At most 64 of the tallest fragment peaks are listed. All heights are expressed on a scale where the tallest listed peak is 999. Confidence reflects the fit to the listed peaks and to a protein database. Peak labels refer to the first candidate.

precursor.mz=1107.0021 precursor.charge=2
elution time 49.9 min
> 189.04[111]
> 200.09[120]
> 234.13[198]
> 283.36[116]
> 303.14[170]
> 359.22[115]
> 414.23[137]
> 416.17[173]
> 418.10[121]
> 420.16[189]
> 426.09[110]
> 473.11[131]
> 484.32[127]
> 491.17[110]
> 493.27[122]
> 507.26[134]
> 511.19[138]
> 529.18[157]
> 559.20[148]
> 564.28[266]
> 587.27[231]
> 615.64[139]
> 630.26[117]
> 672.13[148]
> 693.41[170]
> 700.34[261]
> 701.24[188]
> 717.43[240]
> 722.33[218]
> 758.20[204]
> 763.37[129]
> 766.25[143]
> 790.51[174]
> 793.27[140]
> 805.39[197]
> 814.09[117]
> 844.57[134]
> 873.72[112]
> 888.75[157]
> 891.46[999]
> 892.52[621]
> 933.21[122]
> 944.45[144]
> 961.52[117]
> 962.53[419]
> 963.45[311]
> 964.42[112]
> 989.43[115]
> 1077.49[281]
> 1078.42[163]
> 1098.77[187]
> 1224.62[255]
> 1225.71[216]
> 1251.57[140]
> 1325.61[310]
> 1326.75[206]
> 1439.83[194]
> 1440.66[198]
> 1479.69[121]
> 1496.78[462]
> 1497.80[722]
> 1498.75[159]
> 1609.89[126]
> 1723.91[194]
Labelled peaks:
234.13 y2 +SK
420.16 y3 +W
507.26 y4 +S
564.28 y5 +G
693.41 y6 +E
891.46 y8 +PT
962.53 y9 +A
1077.49 y10 +D
1224.62 y11 +F
1325.61 y12 +T
1439.83 y13 +N
1496.78 y14 +G
1609.89 y15 +L
805.39 y15(2+)
1723.91 y16 +N
189.04 b2 +MG
359.22 b4 +IG
717.43 b7 +MNL
989.43 b10 +GNT
1251.57 b12 +FD
944.45 y9-18
1479.69 y14-17
587.27 b6-17
700.34 b7-17
961.52 a10
892.52 y8 isotope
963.45 y9 isotope
1078.42 y10 isotope
1225.71 y11 isotope
1326.75 y12 isotope
1440.66 y13 isotope
What it could be:
  MGIGMNLGNTFDAPTEGSWSK | 0.99
Mods: none
Calculated monoisotopic mass: 2211.9929 Da
Backbone bonds with an ion: 16 of 20
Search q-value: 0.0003
Protein match: Endoglucanase D (celCCD, P25472)
Position in protein: 35-55
Neutral mass: 2211.990 Da
Order taken from the database: M1-G2, I3-G4, P14-T15, S20-K21

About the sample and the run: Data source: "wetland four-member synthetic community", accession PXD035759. Sample conditions: organism: Ruminiclostridium cellulolyticum + Desulfovibrio vulgaris + Methanospirillum hungatei + Methanosaeta concilii; strain: H10 + Hildenborough + JF-1 + GP6; material: cells (quad-culture cell pellet); medium: modified VM medium with 10 g/L cellulose. Peptides were generated by digestion with trypsin. Instrument: LTQ Orbitrap Elite, HCD. MS2 resolution: low (0.5 m/z tolerance).